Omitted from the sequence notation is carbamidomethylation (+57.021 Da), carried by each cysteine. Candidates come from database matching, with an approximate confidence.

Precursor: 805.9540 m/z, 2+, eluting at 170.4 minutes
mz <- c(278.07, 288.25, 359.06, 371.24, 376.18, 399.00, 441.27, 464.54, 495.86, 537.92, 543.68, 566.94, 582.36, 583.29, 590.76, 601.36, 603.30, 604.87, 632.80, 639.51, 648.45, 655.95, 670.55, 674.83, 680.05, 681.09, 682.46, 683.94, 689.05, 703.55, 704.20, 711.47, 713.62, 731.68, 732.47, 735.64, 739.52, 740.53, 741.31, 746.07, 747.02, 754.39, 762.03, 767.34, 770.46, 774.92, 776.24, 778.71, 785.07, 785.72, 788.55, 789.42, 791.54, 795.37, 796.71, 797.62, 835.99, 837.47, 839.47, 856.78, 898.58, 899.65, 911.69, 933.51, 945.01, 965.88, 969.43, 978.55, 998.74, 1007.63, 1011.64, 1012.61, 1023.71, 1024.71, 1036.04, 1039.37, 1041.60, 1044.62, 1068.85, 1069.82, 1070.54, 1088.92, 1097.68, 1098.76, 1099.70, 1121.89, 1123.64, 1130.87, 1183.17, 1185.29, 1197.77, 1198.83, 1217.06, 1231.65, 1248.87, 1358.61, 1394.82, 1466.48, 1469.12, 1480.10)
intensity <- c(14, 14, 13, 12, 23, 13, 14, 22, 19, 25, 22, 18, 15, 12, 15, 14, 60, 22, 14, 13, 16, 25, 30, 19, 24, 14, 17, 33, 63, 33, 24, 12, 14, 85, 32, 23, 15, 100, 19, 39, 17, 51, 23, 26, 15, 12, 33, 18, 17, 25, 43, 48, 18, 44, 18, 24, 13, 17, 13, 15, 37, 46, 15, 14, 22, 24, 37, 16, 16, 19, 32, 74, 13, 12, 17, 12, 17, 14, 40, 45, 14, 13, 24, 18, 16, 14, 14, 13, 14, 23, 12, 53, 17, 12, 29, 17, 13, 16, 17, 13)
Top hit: no reliable match

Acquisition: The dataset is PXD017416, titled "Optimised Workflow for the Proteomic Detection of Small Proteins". The biological source of the sample is Bacillus subtilis subsp. subtilis str. 168. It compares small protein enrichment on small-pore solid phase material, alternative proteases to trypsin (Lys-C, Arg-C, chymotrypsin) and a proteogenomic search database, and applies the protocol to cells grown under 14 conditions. The sample: strain: 168 trp+; material: cells; extract: Lys-C digest; method: LTQ Orbitrap Elite, CID. The enzyme used for digestion was trypsin. Frag. method: CID. Fragments were measured at unit resolution, so match them within 0.5 m/z.